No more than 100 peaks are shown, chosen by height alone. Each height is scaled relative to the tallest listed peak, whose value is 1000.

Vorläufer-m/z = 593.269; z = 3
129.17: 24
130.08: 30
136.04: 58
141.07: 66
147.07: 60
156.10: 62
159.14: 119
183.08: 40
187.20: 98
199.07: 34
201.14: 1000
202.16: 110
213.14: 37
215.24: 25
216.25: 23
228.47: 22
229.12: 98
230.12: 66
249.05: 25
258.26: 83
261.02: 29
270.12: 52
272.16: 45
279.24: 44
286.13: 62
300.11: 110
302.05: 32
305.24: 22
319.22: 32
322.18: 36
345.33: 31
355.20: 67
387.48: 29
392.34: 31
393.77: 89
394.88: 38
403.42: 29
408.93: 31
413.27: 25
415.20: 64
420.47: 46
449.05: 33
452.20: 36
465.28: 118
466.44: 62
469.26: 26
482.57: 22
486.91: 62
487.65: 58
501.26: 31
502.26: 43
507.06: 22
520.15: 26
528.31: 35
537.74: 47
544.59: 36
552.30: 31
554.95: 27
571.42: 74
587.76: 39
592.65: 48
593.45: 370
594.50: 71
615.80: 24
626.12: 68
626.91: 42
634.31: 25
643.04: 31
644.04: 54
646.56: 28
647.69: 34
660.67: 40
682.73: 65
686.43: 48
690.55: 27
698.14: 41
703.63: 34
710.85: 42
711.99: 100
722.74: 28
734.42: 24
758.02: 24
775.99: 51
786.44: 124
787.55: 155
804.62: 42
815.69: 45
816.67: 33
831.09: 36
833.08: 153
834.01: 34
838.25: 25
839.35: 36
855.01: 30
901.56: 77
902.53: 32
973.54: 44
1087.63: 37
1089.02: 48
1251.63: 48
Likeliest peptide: DIGEIYDADPHFEEK
Posterior probability: 99%
Modifications: none
Explained intensity: 30%
Cleavages seen: 9 of 14
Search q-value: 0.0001
Observed mass: 1776.785 Da
Residues whose order the peaks leave open: D1-I2, D7-A8, P10-H11, F12-E14
Labelled peaks:
y1+: 147.07
y4+: 552.30
y6+: 786.44
y6++: 393.77
y7+: 901.56
y9+: 1087.63
b2+: 229.12
b3+: 286.13
b4+: 415.20
b5+: 528.31
a2+: 201.14
a3+ or y2-H2O+: 258.26
imm. Y: 136.04
y7+ 13C: 902.53

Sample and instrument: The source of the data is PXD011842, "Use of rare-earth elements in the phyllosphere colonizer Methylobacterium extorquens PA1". In terms of species, the sample is from Methylorubrum extorquens PA1. Conditions of this sample: strain: PA1; material: bacterial cells. Cleavage enzyme: trypsin. The spectra come from Orbitrap Fusion, and fragmentation was by HCD. Fragment masses are of low resolution, good to about 0.5 m/z.